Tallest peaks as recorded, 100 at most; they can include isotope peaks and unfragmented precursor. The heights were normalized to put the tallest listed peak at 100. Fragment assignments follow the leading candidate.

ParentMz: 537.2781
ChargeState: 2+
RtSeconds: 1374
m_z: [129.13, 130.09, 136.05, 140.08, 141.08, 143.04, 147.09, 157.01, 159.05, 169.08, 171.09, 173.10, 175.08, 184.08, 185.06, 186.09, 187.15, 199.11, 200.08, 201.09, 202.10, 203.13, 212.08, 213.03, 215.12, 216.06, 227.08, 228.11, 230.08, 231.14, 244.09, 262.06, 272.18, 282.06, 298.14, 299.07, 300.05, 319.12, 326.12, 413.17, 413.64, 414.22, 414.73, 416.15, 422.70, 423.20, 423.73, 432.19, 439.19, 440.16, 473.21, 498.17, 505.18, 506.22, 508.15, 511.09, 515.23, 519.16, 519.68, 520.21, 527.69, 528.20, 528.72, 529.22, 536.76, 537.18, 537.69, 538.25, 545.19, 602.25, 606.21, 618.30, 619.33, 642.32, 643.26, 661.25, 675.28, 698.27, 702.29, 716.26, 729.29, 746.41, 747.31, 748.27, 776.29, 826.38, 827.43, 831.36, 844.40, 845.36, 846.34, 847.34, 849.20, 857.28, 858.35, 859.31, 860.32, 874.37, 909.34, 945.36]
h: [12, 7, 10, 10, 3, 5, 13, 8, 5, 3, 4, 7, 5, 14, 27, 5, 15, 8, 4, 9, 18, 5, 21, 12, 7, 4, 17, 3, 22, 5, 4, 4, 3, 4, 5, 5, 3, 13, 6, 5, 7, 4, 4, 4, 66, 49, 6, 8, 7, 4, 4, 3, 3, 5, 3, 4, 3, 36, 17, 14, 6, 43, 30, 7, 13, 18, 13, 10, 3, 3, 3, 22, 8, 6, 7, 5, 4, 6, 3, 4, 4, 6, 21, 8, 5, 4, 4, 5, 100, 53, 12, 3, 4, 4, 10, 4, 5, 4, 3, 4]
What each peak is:
147.09,y1
262.06,y2
319.12,y3
432.19,y4
519.16,y5
618.30,y6
747.31,y7
844.40,y8
422.70,y8++
945.36,y9
230.08,b2
642.32,b6
129.13,y1-H2O
244.09,y2-H2O
826.38,y8-H2O
827.43,y8-NH3
212.08,b2-H2O
439.19,b4-NH3
909.34,b9-H2O
202.10,a2
299.07,a3
528.20,prec-H2O++
619.33,y6 isotope
748.27,y7 isotope
845.36,y8 isotope
Leading candidate: QTPEVSIGDK
Posterior probability: 99%
PTMs: none
Elemental formula: C45H76N12O18
Bond coverage: 9 of 9
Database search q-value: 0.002
Neutral mass: 1072.542 Da
Residues whose order the peaks leave open: none

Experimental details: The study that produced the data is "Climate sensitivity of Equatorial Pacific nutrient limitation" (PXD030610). Recorded for this sample: organism: marine plankton community; material: filtered near-surface seawater particles. The peptides come from proteins digested with trypsin. Note that the instrument was Orbitrap Fusion. Low-resolution MS/MS; allow 0.5 m/z on fragment masses.